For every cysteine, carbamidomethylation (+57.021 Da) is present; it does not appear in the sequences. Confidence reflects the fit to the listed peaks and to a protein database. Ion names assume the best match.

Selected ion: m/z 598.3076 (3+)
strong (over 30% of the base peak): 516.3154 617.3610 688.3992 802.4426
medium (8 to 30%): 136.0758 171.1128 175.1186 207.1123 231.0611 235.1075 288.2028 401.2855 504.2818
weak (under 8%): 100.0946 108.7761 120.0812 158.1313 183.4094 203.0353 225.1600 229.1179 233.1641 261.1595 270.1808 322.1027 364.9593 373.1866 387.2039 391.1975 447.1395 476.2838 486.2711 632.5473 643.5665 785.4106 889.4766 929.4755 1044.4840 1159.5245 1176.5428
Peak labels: [(120.0812, "imm(F)"), (171.1128, "b2"), (175.1186, "y1"), (207.1123, "internal SF-CO"), (229.1179, "internal ID"), (231.0611, "internal DD"), (233.1641, "internal FI-CO"), (235.1075, "internal SF"), (261.1595, "internal FI"), (270.1808, "b3"), (288.2028, "y2"), (391.1975, "internal GVSF"), (401.2855, "y3"), (476.2838, "a5"), (486.2711, "b5-H2O"), (504.2818, "b5"), (516.3154, "y4"), (617.3610, "b6"), (688.3992, "y6"), (785.4106, "y7-NH3"), (802.4426, "y7"), (889.4766, "y8"), (929.4755, "y9-NH3"), (1159.5245, "b12-NH3"), (1176.5428, "b12")]
Proposed sequence: IGVSFIDDGSNATDLLR (confidence 99%)
Modified residues: none
Elemental formula: C77H125N21O28
Monoisotopic mass: 1791.9003 Da
Share of listed intensity explained: 85%
Cleavages seen: 12 of 16
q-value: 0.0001
Residues the ladder does not order: I1-G2, S4-F5, D7-G9

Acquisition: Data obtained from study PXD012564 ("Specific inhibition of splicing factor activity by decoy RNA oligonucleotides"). The sample analysed here came from Homo sapiens. Conditions of this sample: strain: HEK293; material: nuclear extract; extract: biotinylated RNA oligonucleotide pull-down. The proteins were cleaved with trypsin. The spectra were recorded on Q Exactive. Processing: isotope clusters collapsed and converted to charge 1; other peaks left as measured.